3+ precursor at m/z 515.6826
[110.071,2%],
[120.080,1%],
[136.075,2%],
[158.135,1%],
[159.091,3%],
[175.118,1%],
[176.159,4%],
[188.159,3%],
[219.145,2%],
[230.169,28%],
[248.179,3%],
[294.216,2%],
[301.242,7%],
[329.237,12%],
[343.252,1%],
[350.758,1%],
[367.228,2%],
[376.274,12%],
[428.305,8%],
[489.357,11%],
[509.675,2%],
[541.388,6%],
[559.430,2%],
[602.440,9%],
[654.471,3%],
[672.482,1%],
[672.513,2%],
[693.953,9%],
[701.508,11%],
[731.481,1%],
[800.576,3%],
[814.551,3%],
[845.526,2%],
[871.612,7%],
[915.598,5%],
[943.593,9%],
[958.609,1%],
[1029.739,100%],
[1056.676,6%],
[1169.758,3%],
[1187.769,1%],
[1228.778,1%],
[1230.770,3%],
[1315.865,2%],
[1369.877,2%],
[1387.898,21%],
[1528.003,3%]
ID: (+229.16)-K(+229.16)LNELLK(+229.16) (moderate) or (+229.16)-K(+229.16)INELIK(+229.16) (very weak)
I/L variants: identical fragment masses.
Precursor neutral mass: 1544.026 Da
Peaks accounted for (first sequence):
[110.071,2%] [none],
[120.080,1%] [none],
[136.075,2%] [none],
[158.135,1%] [none],
[159.091,3%] [none],
[175.118,1%] [none],
[176.159,4%] [none],
[188.159,3%] [none],
[219.145,2%] [none],
[230.169,28%] [cleaved tag],
[248.179,3%] [none],
[294.216,2%] [b1²⁺],
[301.242,7%] [none],
[329.237,12%] [none],
[343.252,1%] [none],
[350.758,1%] [b2²⁺],
[367.228,2%] [none],
[376.274,12%] [y1],
[428.305,8%] [none],
[489.357,11%] [y2],
[509.675,2%] [prec-H2O³⁺],
[541.388,6%] [none],
[559.430,2%] [a1],
[602.440,9%] [y3],
[654.471,3%] [none],
[672.482,1%] [none],
[672.513,2%] [a2],
[693.953,9%] [none],
[701.508,11%] [none],
[731.481,1%] [y4],
[800.576,3%] [none],
[814.551,3%] [b3],
[845.526,2%] [y5],
[871.612,7%] [none],
[915.598,5%] [a4],
[943.593,9%] [b4],
[958.609,1%] [y6],
[1029.739,100%] [none],
[1056.676,6%] [b5],
[1169.758,3%] [b6],
[1187.769,1%] [none],
[1228.778,1%] [none],
[1230.770,3%] [none],
[1315.865,2%] [none],
[1369.877,2%] [none],
[1387.898,21%] [none],
[1528.003,3%] [none]

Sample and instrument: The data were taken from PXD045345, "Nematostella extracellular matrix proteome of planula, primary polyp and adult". Sample from Nematostella vectensis. The sample: material: decellularized mesoglea (extracellular matrix). Digestion: trypsin. The peptides were measured on Q Exactive.